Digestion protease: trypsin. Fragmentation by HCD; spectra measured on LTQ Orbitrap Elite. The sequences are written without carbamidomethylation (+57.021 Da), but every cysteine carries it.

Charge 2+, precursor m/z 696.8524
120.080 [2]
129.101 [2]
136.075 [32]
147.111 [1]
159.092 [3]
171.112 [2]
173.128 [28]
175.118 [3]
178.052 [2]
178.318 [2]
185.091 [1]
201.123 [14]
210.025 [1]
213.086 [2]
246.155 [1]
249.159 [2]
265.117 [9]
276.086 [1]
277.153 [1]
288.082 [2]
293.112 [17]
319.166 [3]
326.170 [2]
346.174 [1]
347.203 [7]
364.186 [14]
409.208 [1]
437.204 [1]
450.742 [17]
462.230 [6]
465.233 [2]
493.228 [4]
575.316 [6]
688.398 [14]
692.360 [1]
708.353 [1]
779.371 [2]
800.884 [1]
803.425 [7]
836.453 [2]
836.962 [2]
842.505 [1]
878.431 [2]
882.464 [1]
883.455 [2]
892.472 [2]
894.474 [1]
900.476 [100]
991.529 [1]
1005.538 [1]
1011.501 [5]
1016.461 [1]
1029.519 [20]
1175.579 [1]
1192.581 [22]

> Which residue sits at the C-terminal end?
Residue: arginine (R).

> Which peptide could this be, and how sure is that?
SLYEPDLLDTAR
P(correct): 99%
Alternatives: none found

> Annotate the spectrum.
136.075 immonium Y, 173.128 a2, 175.118 y1, 185.091 int PD-28, 201.123 b2, 213.086 int PD, 246.155 y2, 249.159 int LY-28, 265.117 int YE-28, 277.153 int LY, 293.112 int YE, 326.170 int PDL, 346.174 b3-18, 347.203 y3, 364.186 b3, 450.742 y8(2+), 462.230 y4, 465.233 a4, 493.228 b4, 575.316 y5, 688.398 y6, 803.425 y7, 882.464 y8-18, 883.455 y8-17, 900.476 y8, 1011.501 y9-18, 1029.519 y9, 1192.581 y10

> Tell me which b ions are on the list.
b2, b3 and b4.

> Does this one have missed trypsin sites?
No missed sites.

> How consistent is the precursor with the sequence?
Computed m/z 696.8539, giving -2.2 ppm error.

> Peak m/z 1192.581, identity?
The signal at m/z 1192.581 corresponds to y10, namely the last 10 residues (YEPDLLDTAR), charge 1+.